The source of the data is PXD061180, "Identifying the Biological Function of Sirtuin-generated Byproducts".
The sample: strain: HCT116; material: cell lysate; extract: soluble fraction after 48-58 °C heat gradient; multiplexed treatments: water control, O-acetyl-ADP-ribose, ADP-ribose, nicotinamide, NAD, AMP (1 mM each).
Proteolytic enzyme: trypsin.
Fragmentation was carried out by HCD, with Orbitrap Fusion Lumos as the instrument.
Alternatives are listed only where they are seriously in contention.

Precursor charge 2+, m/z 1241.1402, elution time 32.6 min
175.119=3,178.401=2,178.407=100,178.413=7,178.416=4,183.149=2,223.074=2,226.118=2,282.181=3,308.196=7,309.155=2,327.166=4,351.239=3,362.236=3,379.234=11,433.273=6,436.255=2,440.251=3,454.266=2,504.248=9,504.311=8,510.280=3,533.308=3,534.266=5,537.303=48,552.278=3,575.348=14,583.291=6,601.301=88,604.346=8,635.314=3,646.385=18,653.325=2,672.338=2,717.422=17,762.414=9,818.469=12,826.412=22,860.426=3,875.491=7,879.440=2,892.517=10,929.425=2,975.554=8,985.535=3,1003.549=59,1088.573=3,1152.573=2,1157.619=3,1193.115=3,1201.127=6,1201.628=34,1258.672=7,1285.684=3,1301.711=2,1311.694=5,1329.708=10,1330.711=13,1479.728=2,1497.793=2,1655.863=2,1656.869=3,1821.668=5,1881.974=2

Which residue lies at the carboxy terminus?
Methionine (M)

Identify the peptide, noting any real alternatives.
(+304.21)-GAAAAATGQPGTAPAGTPGAPPLAGM(+15.99) 0.85 or (+304.21)-GAAAAATGQPGTAPAGTPGAPP(+15.99)LAGM 0.15
Positional isomers that this scan does not fully resolve.

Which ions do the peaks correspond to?
mz,ion
223.07,y2+
504.25,y5+
601.30,y6+
672.34,y7+
826.41,y9+
1152.57,y13+
362.24,b1+
433.27,b2+
504.31,b3+
575.35,b4+
646.39,b5+
717.42,b6+
818.47,b7+
875.49,b8+
1003.55,b9+
1157.62,b11+
1258.67,b12+
1329.71,b13+
1497.79,b15+
1655.86,b17+
440.25,y5-CH4SO+
537.30,y6-CH4SO+
762.41,y9-CH4SO+
1088.57,y13-CH4SO+
985.54,b9-H2O+
1311.69,b13-H2O+
975.55,a9+
1301.71,a13+
226.12,internal QP
282.18,internal PLA
308.20,internal PPL
327.17,internal PGTA
379.23,internal APPL
436.26,internal PPLAG
533.31,internal PGAPPL
1330.71,b13+ 13C
1656.87,b17+ 13C

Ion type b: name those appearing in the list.
b1, b2, b3, b4, b5, b6, b7, b8, b9, b11, b12, b13, b15 and b17.

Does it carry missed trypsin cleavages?
No, none.

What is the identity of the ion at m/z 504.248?
The ion y5+ gives the peak at m/z 504.248; it corresponds to the last 5 residues (PLAGM), charge 1+.